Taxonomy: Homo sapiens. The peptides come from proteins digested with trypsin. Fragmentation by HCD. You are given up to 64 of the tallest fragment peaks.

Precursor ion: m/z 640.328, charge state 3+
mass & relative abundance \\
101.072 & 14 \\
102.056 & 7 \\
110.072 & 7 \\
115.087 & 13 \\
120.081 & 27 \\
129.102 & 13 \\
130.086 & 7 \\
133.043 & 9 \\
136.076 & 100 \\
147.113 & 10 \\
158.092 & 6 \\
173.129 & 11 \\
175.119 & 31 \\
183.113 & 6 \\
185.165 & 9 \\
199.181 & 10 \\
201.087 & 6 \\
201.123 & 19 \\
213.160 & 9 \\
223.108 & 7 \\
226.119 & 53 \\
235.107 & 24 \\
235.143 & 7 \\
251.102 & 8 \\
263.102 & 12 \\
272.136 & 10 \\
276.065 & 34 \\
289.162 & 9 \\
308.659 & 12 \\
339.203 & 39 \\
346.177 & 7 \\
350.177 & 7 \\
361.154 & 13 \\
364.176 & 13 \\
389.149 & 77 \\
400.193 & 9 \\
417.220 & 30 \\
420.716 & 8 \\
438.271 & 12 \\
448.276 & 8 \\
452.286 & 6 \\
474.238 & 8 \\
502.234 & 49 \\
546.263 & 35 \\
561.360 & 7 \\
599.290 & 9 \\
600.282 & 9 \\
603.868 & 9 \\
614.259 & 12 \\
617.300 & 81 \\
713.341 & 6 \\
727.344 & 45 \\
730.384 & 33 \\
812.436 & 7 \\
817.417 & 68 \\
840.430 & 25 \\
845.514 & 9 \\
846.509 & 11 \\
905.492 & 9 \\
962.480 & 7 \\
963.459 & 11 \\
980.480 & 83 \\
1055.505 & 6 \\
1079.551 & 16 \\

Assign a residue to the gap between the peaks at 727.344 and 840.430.
The difference is 113.086, which corresponds to leucine or isoleucine (L/I), residue mass 113.084.

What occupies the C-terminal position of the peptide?
Arginine, R.

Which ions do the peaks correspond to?
175.12 (y1), 289.16 (y2), 417.22 (y3), 546.26 (y4), 617.30 (y5), 730.38 (y6), 817.42 (y7), 980.48 (y8), 1079.55 (y9), 276.07 (b2), 389.15 (b3), 502.23 (b4), 599.29 (b5), 727.34 (b6), 840.43 (b7), 158.09 (y1-NH3), 272.14 (y2-NH3), 400.19 (y3-NH3), 963.46 (y8-NH3), 133.04 (a1), 361.15 (a3), 474.24 (a4), 812.44 (a7), 173.13 (int. SL-CO), 183.11 (int. SL-H2O), 185.17 (int. LV-CO), 201.09 (int. AE), 201.12 (int. SL), 213.16 (int. LV), 223.11 (int. YS-CO), 226.12 (int. PQ), 251.10 (int. YS), 339.20 (int. LPQ), 438.27 (int. PQLV), 452.29 (int. ILPQ), 101.07 (imm Q), 102.06 (imm E), 136.08 (imm Y)

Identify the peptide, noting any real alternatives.
1. C(cam)DILPQLVYSLAEQNR (near certain)

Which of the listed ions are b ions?
b2, b3, b4, b5, b6 and b7.

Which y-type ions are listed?
y1, y2, y3, y4, y5, y6, y7, y8 and y9.